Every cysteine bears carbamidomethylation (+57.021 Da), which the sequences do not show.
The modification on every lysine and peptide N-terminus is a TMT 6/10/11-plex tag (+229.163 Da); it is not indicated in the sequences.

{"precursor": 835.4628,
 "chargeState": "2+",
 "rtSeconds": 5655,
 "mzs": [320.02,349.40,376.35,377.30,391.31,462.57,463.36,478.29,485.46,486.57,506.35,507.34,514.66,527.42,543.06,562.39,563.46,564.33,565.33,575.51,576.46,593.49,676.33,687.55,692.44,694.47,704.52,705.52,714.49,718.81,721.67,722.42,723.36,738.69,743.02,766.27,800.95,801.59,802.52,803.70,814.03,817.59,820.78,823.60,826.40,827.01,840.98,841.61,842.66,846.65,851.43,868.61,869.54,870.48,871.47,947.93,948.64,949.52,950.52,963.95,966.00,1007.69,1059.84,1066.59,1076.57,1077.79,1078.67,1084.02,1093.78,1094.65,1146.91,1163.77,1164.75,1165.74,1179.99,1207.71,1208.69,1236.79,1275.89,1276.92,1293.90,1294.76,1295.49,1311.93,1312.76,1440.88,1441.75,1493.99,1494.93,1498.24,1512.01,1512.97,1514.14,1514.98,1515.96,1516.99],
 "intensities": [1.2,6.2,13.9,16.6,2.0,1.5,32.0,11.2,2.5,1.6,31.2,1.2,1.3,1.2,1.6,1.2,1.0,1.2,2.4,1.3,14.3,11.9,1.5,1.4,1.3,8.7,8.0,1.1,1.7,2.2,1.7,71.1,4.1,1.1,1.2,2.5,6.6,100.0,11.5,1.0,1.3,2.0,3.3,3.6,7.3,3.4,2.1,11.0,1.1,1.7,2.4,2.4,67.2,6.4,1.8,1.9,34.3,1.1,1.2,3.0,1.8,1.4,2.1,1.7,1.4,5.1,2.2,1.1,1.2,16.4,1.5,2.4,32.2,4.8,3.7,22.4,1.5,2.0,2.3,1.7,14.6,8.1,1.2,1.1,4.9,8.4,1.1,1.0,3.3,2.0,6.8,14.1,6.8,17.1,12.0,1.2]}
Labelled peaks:
376.35 y1 +K
463.36 y2 +S
576.46 y3 +I
704.52 y4 +Q
801.59 y5 +P
948.64 y6 +F
1077.79 y7 +E
1164.75 y8 +S
1293.90 y9 +E
377.30 b1 +F
506.35 b2 +E
593.49 b3 +S
722.42 b4 +E
869.54 b5 +F
1094.65 b7 +PQ
1207.71 b8 +I
1294.76 b9 +S
1275.89 y9-H2O
851.43 b5-H2O
349.40 a1
478.29 a2
565.33 a3
694.47 a4
507.34 b2 13C
705.52 y4 13C
723.36 b4 13C
802.52 y5 13C
870.48 b5 13C
949.52 y6 13C
1078.67 y7 13C
1165.74 y8 13C
1208.69 b8 13C
1276.92 y9-H2O 13C
Likeliest peptide: FESEFPQISK
Confidence: high
Mods: only the fixed ones
Monoisotopic mass: 1668.9129 Da
Error: -1.1 ppm
Matched intensity: 75%
Cleavages seen: 9 of 9
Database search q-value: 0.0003
Source protein: Histidine-rich glycoprotein (Hrg, Q9ESB3)
Position in protein: 508-517
Protein's organism: Mus musculus

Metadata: In terms of species, the sample is from Mus musculus. Sample details: strain: Diversity Outbred; material: heart; mixed in run: 10 mice of ages 6, 12 and 18 months, both sexes. Protein cleavage by trypsin. Instrument: Orbitrap Fusion, CID. MS2 resolution: low (0.5 m/z tolerance).